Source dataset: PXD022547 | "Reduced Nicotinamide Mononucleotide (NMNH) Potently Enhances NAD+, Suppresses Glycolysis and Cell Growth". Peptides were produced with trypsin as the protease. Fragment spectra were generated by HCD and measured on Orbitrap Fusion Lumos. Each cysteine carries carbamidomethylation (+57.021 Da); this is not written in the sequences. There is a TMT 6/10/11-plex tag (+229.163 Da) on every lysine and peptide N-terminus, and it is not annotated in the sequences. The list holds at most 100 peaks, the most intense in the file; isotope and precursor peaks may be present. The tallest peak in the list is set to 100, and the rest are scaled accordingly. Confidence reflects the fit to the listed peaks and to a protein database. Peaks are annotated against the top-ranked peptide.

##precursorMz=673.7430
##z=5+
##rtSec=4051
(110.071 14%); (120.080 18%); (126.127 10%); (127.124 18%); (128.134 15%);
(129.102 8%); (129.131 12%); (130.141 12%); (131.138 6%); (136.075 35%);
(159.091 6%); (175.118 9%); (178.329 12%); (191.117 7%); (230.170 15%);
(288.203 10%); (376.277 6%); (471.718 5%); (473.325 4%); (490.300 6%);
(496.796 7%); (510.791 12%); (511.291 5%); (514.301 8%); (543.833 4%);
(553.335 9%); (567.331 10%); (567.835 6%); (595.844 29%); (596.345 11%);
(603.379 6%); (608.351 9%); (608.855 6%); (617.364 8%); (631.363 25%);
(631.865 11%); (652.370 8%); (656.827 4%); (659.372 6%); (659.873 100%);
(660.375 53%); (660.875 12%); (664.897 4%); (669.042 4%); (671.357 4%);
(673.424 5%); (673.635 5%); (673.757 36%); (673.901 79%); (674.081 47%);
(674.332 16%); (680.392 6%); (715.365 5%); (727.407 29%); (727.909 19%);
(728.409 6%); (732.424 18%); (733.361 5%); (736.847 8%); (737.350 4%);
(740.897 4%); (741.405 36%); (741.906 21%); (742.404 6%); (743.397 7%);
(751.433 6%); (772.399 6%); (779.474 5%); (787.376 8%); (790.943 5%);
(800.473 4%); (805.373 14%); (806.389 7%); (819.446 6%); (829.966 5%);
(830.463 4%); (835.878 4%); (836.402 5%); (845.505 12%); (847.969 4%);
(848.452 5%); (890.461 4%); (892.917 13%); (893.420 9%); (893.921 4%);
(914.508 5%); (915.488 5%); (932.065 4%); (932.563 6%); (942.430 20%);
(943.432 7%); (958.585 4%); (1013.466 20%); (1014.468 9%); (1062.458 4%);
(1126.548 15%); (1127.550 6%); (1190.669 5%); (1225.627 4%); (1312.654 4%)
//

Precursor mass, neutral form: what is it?
The expression (m/z − 1.00728) × 5 evaluates to 3363.679 Da.

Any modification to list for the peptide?
No, none.

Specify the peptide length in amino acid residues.
Residues: 26.

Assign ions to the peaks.
110.071 = immonium H, 126.127 = reporter ion, 127.124 = reporter ion, 128.134 = reporter ion, 129.131 = reporter ion, 130.141 = reporter ion, 131.138 = reporter ion, 136.075 = immonium Y, 175.118 = y1, 230.170 = whole tag, 288.203 = y2, 471.718 = y7^2, 510.791 = b4^2, 511.291 = b4^2 iso1, 514.301 = y4, 567.331 = b5^2, 567.835 = b5^2 iso1, 595.844 = b6^2, 596.345 = b6^2 iso1, 631.363 = b7^2, 631.865 = b7^2 iso1, 656.827 = y11^2, 659.873 = b8^2, 660.375 = b8^2 iso1, 660.875 = b8^2 iso2, 736.847 = y12^2, 737.350 = y12^2 iso1, 741.405 = b9^2, 741.906 = b9^2 iso1, 742.404 = b9^2 iso2, 787.376 = y13^2, 790.943 = b10^2, 805.373 = y6, 819.446 = b11^2, 847.969 = b12^2, 892.917 = y16^2, 893.420 = y16^2 iso1, 893.921 = y16^2 iso2, 942.430 = y7, 943.432 = y7 iso1, 1013.466 = y8, 1014.468 = y8 iso1, 1126.548 = y9, 1127.550 = y9 iso1, 1190.669 = b6, 1225.627 = y10, 1312.654 = y11

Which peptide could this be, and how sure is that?
- KICCIGAGYVGGPTCSVIAHMCPEIR (prob. 0.99)

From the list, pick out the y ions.
y1, y2, y4, y6, y7, y8, y9, y10, y11, y12, y13 and y16.

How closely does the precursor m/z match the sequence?
The error is -0.1 ppm relative to the theoretical m/z of 673.7430.

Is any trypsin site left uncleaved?
It contains 1, located after K1.

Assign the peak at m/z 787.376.
At m/z 787.376 the ion is y13^2, which denotes the last 13 residues (TCSVIAHMCPEIR), charge 2+.